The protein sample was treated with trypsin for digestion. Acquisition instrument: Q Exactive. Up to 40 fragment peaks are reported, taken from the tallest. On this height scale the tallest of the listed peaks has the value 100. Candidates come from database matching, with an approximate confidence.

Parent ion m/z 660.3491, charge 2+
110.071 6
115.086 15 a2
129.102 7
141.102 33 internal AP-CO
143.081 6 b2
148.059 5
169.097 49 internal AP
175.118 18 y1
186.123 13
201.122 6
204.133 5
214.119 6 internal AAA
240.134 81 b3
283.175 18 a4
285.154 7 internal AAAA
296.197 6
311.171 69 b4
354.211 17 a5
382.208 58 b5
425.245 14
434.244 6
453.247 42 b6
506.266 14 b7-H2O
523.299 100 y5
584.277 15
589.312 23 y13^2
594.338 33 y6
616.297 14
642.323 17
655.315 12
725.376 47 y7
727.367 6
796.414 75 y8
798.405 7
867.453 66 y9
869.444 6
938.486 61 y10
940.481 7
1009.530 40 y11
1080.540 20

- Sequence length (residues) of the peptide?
  Peptide length = 15 residues.

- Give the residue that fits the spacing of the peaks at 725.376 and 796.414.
  It works out to 71.038, which fits alanine (A) (residue mass 71.037).

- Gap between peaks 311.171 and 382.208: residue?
  A difference of 71.037 is observed; it matches alanine (A), residue mass 71.037.

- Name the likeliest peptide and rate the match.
  1. AAPAAAAAMAPPGPR, probability 99%

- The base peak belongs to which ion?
  m/z 523.299 is assigned as y5, that is, the last 5 residues (PPGPR), charge 1+.

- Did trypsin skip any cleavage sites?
  None present.